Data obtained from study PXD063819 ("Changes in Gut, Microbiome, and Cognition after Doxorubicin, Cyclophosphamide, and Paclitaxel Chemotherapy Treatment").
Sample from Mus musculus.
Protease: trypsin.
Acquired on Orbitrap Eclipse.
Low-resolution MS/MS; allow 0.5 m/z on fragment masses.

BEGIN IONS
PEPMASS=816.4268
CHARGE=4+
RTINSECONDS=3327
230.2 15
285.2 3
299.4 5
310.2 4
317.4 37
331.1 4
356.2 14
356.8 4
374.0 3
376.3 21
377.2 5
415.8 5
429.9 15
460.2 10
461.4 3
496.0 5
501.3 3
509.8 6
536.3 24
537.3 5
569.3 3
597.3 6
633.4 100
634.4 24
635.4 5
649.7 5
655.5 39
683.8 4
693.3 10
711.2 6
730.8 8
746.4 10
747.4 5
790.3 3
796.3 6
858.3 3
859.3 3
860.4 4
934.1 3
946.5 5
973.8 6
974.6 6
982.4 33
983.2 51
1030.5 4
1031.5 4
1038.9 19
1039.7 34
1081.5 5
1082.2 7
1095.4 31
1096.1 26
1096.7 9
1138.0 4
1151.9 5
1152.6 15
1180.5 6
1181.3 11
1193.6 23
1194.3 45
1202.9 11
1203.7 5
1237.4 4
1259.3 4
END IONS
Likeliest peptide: [+229.1629]-TEHNFC[+57.0215]SEETVREDILLTLLPC[+57.0215]K[+229.1629]
Match probability: 0.99
Could also be: nothing close
Formula: C136[13C]8H234N34[15N]2O45S2 | Mass error: +0.1 ppm | Cleavages seen: 14 of 22 | Taxon: Mus musculus | Neutral mass: 3261.678 Da
Peak identities:
y3(2+) 317.4
b1 331.1
b4(2+) 356.2
y1 376.3
y1+i 377.2
b5(2+) 429.9
b2 460.2
b2+i 461.4
b6(2+) 509.8
y2 536.3
a3 569.3
b3 597.3
y3 633.4
y3+i 634.4
b14(3+) 655.5
b4-H2O 693.3
y4 746.4
y4+i 747.4
b5 858.3
b12(2+) 860.4
b14(2+) 982.4
b15(2+) 1038.9
b16(2+) 1095.4
b18-H2O(2+) 1193.6
y18-H2O(2+) or b18-NH3(2+) 1194.3
b18(2+) or y18(2+) 1202.9
b19(2+) 1259.3